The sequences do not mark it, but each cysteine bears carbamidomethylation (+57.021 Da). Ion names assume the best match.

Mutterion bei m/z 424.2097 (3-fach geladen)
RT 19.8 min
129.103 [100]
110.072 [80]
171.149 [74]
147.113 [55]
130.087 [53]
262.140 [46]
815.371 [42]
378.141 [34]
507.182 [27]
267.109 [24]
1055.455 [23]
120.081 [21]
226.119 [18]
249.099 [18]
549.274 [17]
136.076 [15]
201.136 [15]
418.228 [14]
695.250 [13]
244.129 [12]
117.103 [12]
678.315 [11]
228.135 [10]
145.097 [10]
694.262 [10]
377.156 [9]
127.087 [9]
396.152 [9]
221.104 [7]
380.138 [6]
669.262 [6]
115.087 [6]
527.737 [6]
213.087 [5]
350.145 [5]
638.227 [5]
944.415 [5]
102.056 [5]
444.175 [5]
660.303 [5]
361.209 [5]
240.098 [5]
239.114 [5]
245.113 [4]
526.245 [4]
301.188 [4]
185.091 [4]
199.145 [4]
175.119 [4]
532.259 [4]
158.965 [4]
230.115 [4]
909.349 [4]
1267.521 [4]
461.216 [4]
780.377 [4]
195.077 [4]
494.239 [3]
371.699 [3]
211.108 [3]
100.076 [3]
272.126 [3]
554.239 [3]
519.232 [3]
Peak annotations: y1-H2O at 129.103 | immonium H at 110.072 | a2 at 171.149 | y1 at 147.113 | y1-NH3 at 130.087 | y2 at 262.140 | y7 at 815.371 | int. EHE-H2O at 378.141 | int. EH at 267.109 | y9-NH3 at 1055.455 | int. EH-H2O at 249.099 | y5 at 549.274 | y4 at 418.228 | y2-H2O at 244.129 | y6 at 678.315 | int. VQ at 228.135 | int. EHE at 396.152 | y9-H2O++ at 527.737 | y8 at 944.415 | immonium E at 102.056 | y6-H2O at 660.303 | y3 at 361.209 | int. EH-CO at 239.114 | y2-NH3 at 245.113 | b2 at 199.145 | int. VQEH at 494.239 | int. GVD at 272.126 | b10-NH3++ at 554.239
Rank 1: VVQEHEMGVDK
Posterior probability: 99%
Also possible: none
Mods: none
Formula: C53H87N15O19S
Precursor mass error: +3.9 ppm
Intensity explained: 71%
Bonds covered: 9 of 10
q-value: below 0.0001
Protein: Flavodoxin-like domain-containing protein (HMPREF9195_00591, A0AA87NNM0)
Location: 90-100
Measured neutral mass: 1269.607 Da
Residues the ladder does not order: none

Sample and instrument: The sample: material: cell pellet. The protease used was trypsin. Run on Q Exactive.